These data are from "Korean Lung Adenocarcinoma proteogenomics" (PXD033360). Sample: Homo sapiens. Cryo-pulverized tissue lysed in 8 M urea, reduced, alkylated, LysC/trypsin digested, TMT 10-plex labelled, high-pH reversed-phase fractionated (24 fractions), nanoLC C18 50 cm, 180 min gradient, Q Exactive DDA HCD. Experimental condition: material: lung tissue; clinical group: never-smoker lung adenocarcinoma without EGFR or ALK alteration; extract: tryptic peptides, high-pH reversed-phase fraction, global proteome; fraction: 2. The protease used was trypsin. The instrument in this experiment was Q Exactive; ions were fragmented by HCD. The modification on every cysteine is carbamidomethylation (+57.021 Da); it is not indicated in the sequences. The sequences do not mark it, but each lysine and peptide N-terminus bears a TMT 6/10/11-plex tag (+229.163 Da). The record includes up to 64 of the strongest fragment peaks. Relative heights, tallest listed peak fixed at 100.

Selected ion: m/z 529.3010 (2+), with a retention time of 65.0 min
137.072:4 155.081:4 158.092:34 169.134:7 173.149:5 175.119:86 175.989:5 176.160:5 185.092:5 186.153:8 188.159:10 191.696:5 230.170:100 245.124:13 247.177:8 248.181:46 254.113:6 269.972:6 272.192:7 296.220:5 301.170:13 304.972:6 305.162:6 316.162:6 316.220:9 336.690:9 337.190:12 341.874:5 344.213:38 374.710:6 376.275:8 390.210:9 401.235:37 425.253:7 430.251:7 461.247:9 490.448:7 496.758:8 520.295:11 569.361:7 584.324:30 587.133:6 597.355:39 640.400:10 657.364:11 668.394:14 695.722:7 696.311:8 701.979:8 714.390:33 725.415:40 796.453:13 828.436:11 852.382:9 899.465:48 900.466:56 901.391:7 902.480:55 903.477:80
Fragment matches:
mz,ion
175.119,y1 +R
390.210,y4 +GAS
461.247,y5 +A
657.364,y7 +PV
714.390,y8 +G
344.213,b1 +N
401.235,b2 +G
597.355,b4 +PV
668.394,b5 +A
725.415,b6 +G
796.453,b7 +A
158.092,y1-NH3
245.124,y2-NH3
316.162,y3-NH3
316.220,a1
569.361,a4
640.400,a5
520.295,precursor-H2O²⁺
230.170,whole tag
Proposed sequence: NGPVAGASR
Probability correct: 99%
Next best: none
Precursor mass error: -0.4 ppm; Matched intensity: 48%; Backbone bonds with an ion: 7 of 8; Precursor neutral mass: 1056.587 Da; Specificity: one end was not made by the enzyme